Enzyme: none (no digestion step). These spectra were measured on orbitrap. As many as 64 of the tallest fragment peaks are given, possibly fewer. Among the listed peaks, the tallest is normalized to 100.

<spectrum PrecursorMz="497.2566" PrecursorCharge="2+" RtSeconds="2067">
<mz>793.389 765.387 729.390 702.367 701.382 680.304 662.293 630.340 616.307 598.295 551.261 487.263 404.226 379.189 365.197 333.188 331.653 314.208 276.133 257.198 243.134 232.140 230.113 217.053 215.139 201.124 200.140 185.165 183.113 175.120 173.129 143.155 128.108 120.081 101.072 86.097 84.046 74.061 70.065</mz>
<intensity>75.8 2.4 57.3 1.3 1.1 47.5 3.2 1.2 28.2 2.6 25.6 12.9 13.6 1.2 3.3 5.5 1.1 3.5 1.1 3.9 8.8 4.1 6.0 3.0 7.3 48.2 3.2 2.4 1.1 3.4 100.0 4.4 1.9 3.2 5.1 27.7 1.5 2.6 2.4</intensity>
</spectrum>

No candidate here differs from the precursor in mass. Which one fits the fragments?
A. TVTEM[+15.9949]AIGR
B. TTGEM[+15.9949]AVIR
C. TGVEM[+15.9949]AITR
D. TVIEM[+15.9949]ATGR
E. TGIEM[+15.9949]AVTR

D fits best.

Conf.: high
Fragment ions: a1 (74.061) | imm(E-18) (84.046) | imm(L/I) (86.097) | a2 (173.129) | y1 (175.120) | b2-18 (183.113) | b2 (201.124) | int IE-28 (215.139) | int ATG (230.113) | y2 (232.140) | int IE (243.134) | y5^2+ (276.133) | b3 (314.208) | y6-18^2+ (331.653) | y3 (333.188) | y4 (404.226) | y5-64 (487.263) | y5 (551.261) | y6-64 (616.307) | y6-18 (662.293) | y6 (680.304) | y7-64 (729.390) | y7 (793.389)